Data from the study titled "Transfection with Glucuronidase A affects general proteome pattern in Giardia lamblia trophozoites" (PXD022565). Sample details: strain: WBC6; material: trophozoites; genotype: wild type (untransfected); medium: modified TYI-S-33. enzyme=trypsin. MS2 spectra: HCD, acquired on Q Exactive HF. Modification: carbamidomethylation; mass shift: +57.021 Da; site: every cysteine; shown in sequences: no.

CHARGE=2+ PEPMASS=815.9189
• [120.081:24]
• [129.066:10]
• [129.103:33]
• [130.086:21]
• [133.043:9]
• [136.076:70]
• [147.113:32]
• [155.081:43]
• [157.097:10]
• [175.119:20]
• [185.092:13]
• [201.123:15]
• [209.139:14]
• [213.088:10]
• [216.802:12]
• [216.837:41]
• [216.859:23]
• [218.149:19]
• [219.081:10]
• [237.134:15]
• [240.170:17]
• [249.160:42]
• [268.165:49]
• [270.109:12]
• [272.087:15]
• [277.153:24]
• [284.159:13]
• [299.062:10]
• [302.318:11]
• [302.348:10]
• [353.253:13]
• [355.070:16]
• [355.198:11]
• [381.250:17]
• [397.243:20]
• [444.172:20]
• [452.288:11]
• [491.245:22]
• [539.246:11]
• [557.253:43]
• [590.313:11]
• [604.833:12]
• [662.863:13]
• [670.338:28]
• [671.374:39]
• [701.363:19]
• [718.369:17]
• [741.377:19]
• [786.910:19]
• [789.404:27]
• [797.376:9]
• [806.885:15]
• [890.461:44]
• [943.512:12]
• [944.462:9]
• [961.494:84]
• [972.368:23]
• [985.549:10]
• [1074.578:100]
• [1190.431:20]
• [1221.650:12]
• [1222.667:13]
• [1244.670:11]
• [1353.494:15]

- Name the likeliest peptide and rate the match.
    SSDPGIIATAQVNTEK (99%)

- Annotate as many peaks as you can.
  y1-H2O+ at 129.103 | y1-NH3+ at 130.086 | y1+ at 147.113 | internal-PG at 155.081 | internal-DP-CO at 185.092 | internal-DP at 213.088 | internal-PGI at 268.165 | internal-DPG at 270.109 | b3-H2O+ at 272.087 | internal-PGII at 381.250 | b5+ at 444.172 | internal-PGIIA at 452.288 | y4+ at 491.245 | b6-H2O+ at 539.246 | b6+ at 557.253 | y5+ at 590.313 | y13-NH3++ at 662.863 | b7+ at 670.338 | y13++ at 671.374 | y6+ at 718.369 | b8+ at 741.377 | y7+ at 789.404 | y8+ at 890.461 | y9-NH3+ at 944.462 | y9+ at 961.494 | y10+ at 1074.578 | y12+ at 1244.670